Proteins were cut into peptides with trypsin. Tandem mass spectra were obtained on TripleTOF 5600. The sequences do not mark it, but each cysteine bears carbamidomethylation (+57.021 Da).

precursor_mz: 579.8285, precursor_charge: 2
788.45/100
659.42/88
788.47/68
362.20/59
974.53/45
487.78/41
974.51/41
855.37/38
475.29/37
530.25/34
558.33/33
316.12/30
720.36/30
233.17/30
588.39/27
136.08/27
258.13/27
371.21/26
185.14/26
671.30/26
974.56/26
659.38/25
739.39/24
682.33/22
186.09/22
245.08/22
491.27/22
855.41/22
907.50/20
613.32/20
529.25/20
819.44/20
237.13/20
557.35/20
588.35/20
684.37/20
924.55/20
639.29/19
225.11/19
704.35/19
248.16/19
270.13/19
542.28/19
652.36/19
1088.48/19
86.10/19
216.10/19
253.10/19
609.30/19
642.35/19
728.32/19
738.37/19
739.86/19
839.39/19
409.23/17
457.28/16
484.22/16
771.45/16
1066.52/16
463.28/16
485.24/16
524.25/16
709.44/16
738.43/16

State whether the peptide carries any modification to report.
No, none.

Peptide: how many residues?
The peptide has 10 residues.

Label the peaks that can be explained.
y2 +TK 248.16
y3 +N 362.20
y4 +L 475.29
y6 +AL 659.42
y7 +E 788.45
y8 +W 974.53
y8++ 487.78
b3 +ALW 371.21
b6 +EAL 684.37
y4-H2O 457.28
immonium L/I 86.10

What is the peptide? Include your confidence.
ALWEALLNTK
Est. probability: 99%

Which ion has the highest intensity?
m/z 788.45 is identified as y7, representing the last 7 residues (EALLNTK), charge 1+.